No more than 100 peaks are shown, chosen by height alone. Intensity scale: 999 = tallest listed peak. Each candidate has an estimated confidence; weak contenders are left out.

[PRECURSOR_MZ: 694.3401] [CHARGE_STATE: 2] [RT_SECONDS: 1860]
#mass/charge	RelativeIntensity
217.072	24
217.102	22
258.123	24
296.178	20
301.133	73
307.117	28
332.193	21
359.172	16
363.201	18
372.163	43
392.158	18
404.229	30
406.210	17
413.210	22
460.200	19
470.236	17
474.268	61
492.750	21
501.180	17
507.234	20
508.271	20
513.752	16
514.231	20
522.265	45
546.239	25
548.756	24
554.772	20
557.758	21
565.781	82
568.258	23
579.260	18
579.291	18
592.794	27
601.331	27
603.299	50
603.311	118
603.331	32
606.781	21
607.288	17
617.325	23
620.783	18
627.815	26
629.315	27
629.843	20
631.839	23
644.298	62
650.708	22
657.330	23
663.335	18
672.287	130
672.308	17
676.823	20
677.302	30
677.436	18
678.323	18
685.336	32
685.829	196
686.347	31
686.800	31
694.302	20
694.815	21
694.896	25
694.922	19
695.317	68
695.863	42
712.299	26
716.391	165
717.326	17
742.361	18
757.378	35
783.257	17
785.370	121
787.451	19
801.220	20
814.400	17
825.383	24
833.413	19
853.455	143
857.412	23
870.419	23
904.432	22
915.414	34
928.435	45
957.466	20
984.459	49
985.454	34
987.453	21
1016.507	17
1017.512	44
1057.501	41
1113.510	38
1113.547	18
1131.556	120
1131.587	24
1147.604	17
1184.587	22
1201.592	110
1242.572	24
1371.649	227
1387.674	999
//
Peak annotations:
b2: 258.123
y4: 332.193
b3: 372.163
y6: 474.268
y11++: 565.781
y12-NH3++: 592.794
y7: 603.311
b5: 672.287
p-H2O++: 685.336
p-NH3++: 685.829
y8: 716.391
a6: 757.378
b6: 785.370
y9: 853.455
y10: 1016.507
b10: 1113.510
y12: 1201.592
p: 1387.674
Best match: WANYHLEAAGAGK
Reliability: 0.99
Calculated mass: 1386.6680 Da
Precursor mass error: -1.7 ppm
Matched intensity: 50%
Cleavages seen: 9 of 12

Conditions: The digesting enzyme was trypsin. Analysis was carried out on timsTOF Pro.